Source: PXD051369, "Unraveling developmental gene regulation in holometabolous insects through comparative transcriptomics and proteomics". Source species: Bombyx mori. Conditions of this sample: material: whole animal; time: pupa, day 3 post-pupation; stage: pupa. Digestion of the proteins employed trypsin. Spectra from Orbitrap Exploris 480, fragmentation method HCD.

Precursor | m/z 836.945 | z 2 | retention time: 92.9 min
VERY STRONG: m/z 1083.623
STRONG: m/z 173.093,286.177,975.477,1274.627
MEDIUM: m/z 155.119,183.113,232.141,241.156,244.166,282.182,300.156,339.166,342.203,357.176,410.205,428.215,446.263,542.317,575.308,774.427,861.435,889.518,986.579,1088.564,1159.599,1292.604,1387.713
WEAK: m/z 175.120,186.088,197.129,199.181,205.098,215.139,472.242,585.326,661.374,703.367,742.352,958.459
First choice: TALLDAINSAQEGIEK (confidence 0.99)
Calculated mass: 1671.8679 Da; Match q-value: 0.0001; Neutral mass: 1671.875 Da
Labelled peaks: y4+ at 446.263, y5+ at 575.308, y6+ at 703.367, y8+ at 861.435, y9+ at 975.477, y10+ at 1088.564, y11+ at 1159.599, y12+ at 1274.627, y13+ at 1387.713, b2+ at 173.093, b3+ at 286.177, b6+ at 585.326, y9-NH3+ at 958.459, internal LDA at 300.156, internal LLD at 342.203, internal QEGI at 428.215